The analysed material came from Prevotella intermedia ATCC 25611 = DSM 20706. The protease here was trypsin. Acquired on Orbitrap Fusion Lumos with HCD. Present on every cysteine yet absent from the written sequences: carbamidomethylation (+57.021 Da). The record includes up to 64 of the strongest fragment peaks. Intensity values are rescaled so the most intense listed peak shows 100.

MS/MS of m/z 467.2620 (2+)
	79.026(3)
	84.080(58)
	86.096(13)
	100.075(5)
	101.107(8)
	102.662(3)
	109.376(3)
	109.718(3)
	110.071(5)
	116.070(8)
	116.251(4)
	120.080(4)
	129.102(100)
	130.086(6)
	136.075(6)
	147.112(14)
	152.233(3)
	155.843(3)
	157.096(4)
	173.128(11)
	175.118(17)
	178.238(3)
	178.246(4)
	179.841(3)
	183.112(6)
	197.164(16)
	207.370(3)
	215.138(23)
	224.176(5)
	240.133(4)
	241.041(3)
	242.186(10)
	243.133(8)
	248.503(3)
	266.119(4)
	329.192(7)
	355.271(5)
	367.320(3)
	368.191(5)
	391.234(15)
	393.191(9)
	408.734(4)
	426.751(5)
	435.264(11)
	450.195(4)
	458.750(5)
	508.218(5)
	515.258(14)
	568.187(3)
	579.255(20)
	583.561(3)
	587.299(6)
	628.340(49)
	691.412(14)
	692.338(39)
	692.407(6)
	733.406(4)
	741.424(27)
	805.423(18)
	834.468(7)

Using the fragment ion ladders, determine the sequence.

Precursor m/z = 467.2620, charge = 2+, neutral mass = 932.509 Da.

y series, reading in from the C-terminus, initial value water plus a proton (19.018):
y1 175.118: +156.100 = R
y3 393.191: +218.073 = a gap that may be A + M(+15.99), or M + S (this step gives no order)
y4 508.218: +115.027 = D
y5 579.255: +71.037 = A
y6 692.338: +113.083 = L/I
y7 805.423: +113.085 = L/I
Last y ion to MH+: 128.09 = K

The b ladder begins at 1.007 (a proton) and is read from the N-terminus:
b2 242.186: +241.179 = a gap that may be K + L/I (this step gives no order)
b3 355.271: +113.085 = L/I

Result: KLLAD[218.073 Da]R, incomplete where a mass is shown. L is written for L/I.

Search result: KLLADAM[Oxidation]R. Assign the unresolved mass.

AM[Oxidation] accounts for the 218.073 gap (calc. 218.073).
Total: 932.511 Da calculated, 932.509 Da from the precursor.

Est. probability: 0.99
Marked peaks: y1 175.118 | y3 393.191 | y4 508.218 | y5 579.255 | y6 692.338 | y7 805.423 | b2 242.186 | b3 355.271 | y3-CH4SO 329.192 | y5-CH4SO 515.258 | y6-CH4SO 628.340 | y7-CH4SO 741.424 | b2-H2O 224.176 | a1 101.107 | precursor-CH4SO 2+ 435.264 | precursor-NH3 2+ 458.750 | K-NH3 immonium 84.080 | L/I immonium 86.096